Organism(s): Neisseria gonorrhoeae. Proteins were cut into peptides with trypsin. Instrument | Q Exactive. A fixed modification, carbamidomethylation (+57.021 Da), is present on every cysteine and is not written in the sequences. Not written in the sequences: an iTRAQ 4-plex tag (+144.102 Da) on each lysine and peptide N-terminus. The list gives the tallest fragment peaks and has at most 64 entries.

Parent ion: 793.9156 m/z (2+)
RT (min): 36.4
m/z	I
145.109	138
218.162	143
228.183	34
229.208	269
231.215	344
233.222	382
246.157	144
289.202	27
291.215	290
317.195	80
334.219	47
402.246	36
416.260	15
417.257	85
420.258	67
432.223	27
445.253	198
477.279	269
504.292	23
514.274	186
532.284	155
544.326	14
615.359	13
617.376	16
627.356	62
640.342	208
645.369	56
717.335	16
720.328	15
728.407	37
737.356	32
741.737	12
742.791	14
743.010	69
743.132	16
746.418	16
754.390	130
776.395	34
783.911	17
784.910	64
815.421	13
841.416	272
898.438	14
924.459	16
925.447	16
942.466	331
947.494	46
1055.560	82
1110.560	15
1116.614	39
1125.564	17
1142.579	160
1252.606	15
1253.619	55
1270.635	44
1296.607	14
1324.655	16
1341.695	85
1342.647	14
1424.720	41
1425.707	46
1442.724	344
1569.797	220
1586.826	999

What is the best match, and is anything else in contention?
TAQSLTSNYGEK 0.99

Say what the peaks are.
[(1586.826, "precursor"), (942.466, "y7"), (291.215, "y1"), (841.416, "y6"), (477.279, "y3"), (640.342, "y4"), (445.253, "b3"), (514.274, "b4-H2O"), (1142.579, "y9"), (532.284, "b4"), (246.157, "b1"), (218.162, "a1"), (145.109, "whole tag"), (754.390, "y5"), (417.257, "a3"), (1055.560, "y8"), (317.195, "b2"), (420.258, "y2"), (784.910, "precursor-H2O^2"), (627.356, "b5-H2O"), (645.369, "b5"), (1253.619, "y10-NH3"), (947.494, "b8"), (1270.635, "y10"), (728.407, "b6-H2O"), (402.246, "y2-H2O"), (737.356, "y5-NH3"), (289.202, "a2"), (504.292, "a4"), (1125.564, "y9-NH3"), (746.418, "b6"), (617.376, "a5"), (925.447, "y7-NH3"), (924.459, "y7-H2O"), (1324.655, "y11-NH3"), (1110.560, "b9"), (1296.607, "b11")]